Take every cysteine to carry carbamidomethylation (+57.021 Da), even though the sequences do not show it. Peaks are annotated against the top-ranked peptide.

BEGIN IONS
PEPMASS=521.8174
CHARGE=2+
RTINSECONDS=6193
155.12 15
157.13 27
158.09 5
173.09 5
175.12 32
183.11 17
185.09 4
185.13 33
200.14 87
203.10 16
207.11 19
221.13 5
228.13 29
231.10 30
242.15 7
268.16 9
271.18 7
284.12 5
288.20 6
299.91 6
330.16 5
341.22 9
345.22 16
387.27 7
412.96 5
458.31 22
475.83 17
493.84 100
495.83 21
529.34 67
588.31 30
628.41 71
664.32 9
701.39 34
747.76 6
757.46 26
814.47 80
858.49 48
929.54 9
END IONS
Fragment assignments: 628.41 -> y6, 529.34 -> y5, 858.49 -> y8, 185.13 -> b2, 175.12 -> y1, 157.13 -> a2, 757.46 -> y7, 458.31 -> y4, 341.22 -> int VAAV, 929.54 -> y9, 268.16 -> b3-H2O, 242.15 -> int VAA, 271.18 -> y2-NH3, 387.27 -> y3, 288.20 -> y2, 158.09 -> y1-NH3, 330.16 -> int TEV
Best hit: LATEVAAVLR
Conf.: 0.99
Modified residues: none | Molecular formula: C46H83N13O14 | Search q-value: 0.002 | Neutral mass: 1041.620 Da | Order not shown by the fragments: none

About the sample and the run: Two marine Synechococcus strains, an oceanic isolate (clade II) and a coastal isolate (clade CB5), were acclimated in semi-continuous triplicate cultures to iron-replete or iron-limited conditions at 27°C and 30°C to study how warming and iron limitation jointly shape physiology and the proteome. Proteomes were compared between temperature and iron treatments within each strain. Sample conditions: organism: Synechococcus sp; material: cells; medium: Aquil synthetic seawater. For digestion, trypsin was used. The experiment used Q Exactive as its mass spectrometer.